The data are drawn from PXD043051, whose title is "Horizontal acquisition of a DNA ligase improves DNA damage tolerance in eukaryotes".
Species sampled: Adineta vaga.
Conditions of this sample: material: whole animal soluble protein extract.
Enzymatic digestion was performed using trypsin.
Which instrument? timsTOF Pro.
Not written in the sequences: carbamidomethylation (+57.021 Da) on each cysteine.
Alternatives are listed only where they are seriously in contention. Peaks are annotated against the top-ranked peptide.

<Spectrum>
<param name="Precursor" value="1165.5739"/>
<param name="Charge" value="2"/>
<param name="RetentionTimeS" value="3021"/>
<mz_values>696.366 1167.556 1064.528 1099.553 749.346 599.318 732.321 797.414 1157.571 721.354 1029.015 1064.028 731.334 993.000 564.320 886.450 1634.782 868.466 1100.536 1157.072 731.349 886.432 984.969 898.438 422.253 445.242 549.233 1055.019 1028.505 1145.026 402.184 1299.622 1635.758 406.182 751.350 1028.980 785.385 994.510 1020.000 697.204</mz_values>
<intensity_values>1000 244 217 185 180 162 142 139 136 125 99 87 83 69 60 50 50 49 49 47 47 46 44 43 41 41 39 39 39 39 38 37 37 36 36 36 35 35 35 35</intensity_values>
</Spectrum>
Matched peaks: 402.184 = b4-18, 445.242 = y5, 549.233 = b5, 599.318 = y7, 696.366 = y8, 721.354 = a7, 731.334 = b7-18, 732.321 = b7-17, 749.346 = b7, 797.414 = y9, 868.466 = y10, 993.000 = b19^2, 1020.000 = b20-17^2, 1028.505 = b20^2, 1055.019 = b21-18^2, 1064.028 = b21^2, 1064.528 = b21^2+i, 1099.553 = b22^2, 1157.072 = prec-17^2, 1299.622 = b12, 1634.782 = b15
Best match: FGNTESLPNKPNYATPPGVAAAN
P(correct): 99%
Modifications: none
Molecular formula: C103H156N28O34
Precursor error: -0.3 ppm
Backbone bonds with an ion: 12 of 22
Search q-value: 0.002
Precursor neutral mass: 2329.133 Da
Peptide ends: one end was not made by the enzyme